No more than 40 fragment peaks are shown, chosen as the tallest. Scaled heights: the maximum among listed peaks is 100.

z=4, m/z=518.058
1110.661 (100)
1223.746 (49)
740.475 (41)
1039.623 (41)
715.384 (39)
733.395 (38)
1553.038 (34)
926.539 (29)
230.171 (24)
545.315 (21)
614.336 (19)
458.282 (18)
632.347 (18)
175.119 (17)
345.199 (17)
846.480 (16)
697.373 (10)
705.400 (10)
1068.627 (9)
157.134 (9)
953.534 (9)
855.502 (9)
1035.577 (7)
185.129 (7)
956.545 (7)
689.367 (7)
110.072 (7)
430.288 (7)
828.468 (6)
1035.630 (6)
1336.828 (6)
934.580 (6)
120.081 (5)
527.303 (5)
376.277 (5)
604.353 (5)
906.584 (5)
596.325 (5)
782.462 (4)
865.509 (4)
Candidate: [TMT6plex]-DISSTLIALADK[TMT6plex]HAR - very strong
Molecular formula: C85[13C]8H159N23[15N]2O27 | Share of listed intensity explained: 82% | From protein: Isoform 3 of Metastasis-associated protein MTA1 (MTA1, Q13330-3) | Location: 50-64 | Taxon: Homo sapiens | Observed mass: 2068.203 Da
Peaks accounted for: 110.07: imm(H), 157.13: int IA-CO, 175.12: y1, 185.13: int IA, 230.17: whole tag, 345.20: b1, 430.29: a2, 458.28: b2, 527.30: b3-H2O, 545.32: b3, 604.35: a4, 614.34: b4-H2O, 632.35: b4, 705.40: a5, 715.38: b5-H2O, 733.40: b5, 740.48: y4, 828.47: b6-H2O, 846.48: b6, 855.50: y5, 926.54: y6, 1039.62: y7, 1110.66: y8, 1223.75: y9, 1336.83: y10

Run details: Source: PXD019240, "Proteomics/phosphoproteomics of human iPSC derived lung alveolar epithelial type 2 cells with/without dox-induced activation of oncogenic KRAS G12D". Origin (species): Homo sapiens. Experimental condition: strain: iPSC line with NKX2-1 GFP and SFTPC tdTomato reporters; material: iPSC-derived alveolar epithelial type 2 cells; genotype: doxycycline-inducible KRAS G12D in AAVS1; extract: whole proteome; tmt mix: doxycycline vs vehicle. Enzymatic digestion was performed using trypsin. Spectra from Q Exactive HF-X. Fragments with a clear isotope pattern were recalculated as singly charged ions.